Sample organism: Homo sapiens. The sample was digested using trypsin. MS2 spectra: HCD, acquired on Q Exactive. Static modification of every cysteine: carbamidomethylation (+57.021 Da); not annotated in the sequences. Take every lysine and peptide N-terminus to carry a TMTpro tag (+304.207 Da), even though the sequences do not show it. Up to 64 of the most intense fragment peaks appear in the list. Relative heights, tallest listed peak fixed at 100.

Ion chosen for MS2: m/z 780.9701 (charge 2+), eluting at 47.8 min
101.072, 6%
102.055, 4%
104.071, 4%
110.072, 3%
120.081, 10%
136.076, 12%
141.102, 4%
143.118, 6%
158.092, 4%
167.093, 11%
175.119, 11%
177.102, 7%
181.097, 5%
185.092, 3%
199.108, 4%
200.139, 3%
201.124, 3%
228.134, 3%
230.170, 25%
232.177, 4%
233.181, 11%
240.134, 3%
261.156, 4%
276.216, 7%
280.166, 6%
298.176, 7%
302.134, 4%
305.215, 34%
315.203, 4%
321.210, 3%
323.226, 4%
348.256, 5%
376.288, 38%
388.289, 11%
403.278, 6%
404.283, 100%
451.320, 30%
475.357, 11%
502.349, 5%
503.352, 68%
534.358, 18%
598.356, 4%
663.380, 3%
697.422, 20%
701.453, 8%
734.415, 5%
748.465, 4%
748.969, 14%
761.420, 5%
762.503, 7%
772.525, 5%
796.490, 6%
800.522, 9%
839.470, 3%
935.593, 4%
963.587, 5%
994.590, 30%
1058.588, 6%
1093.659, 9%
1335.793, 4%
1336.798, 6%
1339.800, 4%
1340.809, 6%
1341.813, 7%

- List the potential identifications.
  VVPTVYM[+15.9949]K
Confidence: 0.99
Also possible: -

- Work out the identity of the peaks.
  [(136.076, "immonium Y"), (181.097, "internal PT-18"), (199.108, "internal PT"), (201.124, "internal TV"), (280.166, "internal VPT-18"), (298.176, "internal VPT"), (305.215, "cleaved tag"), (376.288, "a1"), (404.283, "b1"), (451.320, "y1"), (475.357, "a2"), (503.352, "b2"), (534.358, "y2-64"), (598.356, "y2"), (697.422, "y3-64"), (701.453, "b4"), (748.969, "p-64^2"), (761.420, "y3"), (772.525, "a5"), (796.490, "y4-64"), (800.522, "b5"), (935.593, "a6"), (963.587, "b6"), (994.590, "y6-64"), (1058.588, "y6"), (1093.659, "y7-64")]

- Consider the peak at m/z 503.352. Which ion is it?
  m/z 503.352: b2, the first 2 residues (VV), charge 1+.

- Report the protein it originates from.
  Endoplasmic reticulum-Golgi intermediate compartment protein 3 (ERGIC3, Q9Y282), residues 282 to 289.

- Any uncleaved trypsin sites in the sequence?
  Zero missed sites.